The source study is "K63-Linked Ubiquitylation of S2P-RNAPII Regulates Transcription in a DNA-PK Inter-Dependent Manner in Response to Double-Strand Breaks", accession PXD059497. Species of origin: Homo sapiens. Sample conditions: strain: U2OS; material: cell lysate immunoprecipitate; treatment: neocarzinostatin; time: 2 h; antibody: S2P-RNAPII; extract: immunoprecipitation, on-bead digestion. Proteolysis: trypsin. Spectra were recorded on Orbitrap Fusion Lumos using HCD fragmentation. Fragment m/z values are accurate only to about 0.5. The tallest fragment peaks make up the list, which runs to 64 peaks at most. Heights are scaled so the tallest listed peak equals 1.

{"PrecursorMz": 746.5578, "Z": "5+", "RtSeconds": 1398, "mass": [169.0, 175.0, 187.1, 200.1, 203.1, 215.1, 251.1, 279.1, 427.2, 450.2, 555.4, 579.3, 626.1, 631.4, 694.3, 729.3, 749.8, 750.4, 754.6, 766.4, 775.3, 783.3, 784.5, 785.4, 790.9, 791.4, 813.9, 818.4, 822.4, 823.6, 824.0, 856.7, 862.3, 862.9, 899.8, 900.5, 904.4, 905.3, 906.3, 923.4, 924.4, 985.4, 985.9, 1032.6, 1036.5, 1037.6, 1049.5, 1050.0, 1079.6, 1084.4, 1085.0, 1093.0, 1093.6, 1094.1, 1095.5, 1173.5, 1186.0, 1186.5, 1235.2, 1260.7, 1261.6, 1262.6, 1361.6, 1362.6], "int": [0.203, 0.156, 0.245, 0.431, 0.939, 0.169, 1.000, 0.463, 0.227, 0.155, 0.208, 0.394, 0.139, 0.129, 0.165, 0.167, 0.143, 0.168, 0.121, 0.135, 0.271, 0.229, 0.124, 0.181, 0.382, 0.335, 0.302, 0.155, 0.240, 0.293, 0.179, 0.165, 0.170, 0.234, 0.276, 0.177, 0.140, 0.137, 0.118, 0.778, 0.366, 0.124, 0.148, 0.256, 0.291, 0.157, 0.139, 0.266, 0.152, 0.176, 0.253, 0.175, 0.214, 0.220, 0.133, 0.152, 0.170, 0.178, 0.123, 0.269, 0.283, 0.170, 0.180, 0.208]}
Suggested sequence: FMAKPAEEQLDVGQSKDENIHTSHITQDEFQR
Confidence in the match: 99%
Next best: none
Mods: none
Calculated monoisotopic mass: 3727.7537 Da
Precursor error: -0.3 ppm
Matched intensity: 44%
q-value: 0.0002
Protein: Centromere protein C (CENPC, Q03188)
Residues: 425-456
Species: Homo sapiens
Measured neutral mass: 3727.753 Da
Stretches of unproven order: F1-M2, A3-E7, D11-V12, G13-Q14, K16-H21, T22-S23, F30-Q31
Annotation: 175.0: y1; 450.2: y3; 579.3: y4; 694.3: y5; 822.4: y6; 923.4: y7; 1036.5: y8; 1173.5: y9; 1361.6: y11; 1049.5: y17++; 1093.0: y18++; 729.3: y18+++; 790.9: y20+++; 862.3: y22+++; 279.1: b2; 775.3: b7; 904.4: b8; 1032.6: b9; 251.1: a2; 824.0: y21+++ or b22+++; 1235.2: y21++ or b22++; 1260.7: y10 or b11; 924.4: y7 isotope; 1037.6: y8 isotope